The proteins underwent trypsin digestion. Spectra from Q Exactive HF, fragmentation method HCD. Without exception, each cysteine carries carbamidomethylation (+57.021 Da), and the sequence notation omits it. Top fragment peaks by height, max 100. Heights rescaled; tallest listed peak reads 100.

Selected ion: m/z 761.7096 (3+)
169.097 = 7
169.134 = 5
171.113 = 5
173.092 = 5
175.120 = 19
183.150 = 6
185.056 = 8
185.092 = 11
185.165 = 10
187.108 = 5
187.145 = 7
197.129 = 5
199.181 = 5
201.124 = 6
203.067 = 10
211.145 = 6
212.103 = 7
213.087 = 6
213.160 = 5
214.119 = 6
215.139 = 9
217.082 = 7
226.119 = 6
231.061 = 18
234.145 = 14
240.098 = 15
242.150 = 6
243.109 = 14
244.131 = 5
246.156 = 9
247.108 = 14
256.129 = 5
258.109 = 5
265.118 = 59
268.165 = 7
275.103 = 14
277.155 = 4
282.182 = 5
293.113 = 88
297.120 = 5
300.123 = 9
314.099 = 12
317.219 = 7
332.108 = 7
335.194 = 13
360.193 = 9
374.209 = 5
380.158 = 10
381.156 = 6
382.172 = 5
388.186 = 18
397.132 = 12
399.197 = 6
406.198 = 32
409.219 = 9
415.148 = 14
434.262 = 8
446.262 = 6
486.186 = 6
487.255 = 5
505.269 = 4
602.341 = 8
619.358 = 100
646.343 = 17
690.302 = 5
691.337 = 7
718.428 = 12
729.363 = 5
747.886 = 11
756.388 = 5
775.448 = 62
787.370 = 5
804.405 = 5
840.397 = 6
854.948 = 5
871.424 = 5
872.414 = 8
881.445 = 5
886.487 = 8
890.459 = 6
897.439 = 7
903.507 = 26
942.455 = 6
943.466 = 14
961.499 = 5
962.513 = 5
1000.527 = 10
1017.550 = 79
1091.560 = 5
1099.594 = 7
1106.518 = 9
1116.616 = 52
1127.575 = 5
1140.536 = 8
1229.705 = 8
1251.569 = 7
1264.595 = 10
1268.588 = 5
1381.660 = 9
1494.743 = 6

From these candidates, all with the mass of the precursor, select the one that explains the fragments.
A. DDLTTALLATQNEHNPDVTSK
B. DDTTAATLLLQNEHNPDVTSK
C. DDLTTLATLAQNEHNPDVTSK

Selected: B, DDTTAATLLLQNEHNPDVTSK.

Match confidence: 0.99
Peak assignments: 234.145 y2; 335.194 y3; 434.262 y4; 646.343 y6; 897.439 y8; 1140.536 y10; 1268.588 y11; 1381.660 y12; 691.337 y12(2+); 1494.743 y13; 747.886 y13(2+); 854.948 y15(2+); 890.459 y16(2+); 231.061 b2; 332.108 b3; 1251.569 y11-NH3; 881.445 y16-H2O(2+); 314.099 b3-H2O; 415.148 b4-H2O; 486.186 b5-H2O; 203.067 a2
Looks chimeric with: EYIVNQGVPLYAR (2+), giving 175.120 y1; 246.156 y2; 293.113 b2; 406.198 b3; 409.219 y3; 505.269 b4; 619.358 y5; 718.428 y6; 775.448 y7; 903.507 y8; 1017.550 y9; 1116.616 y10; 1229.705 y11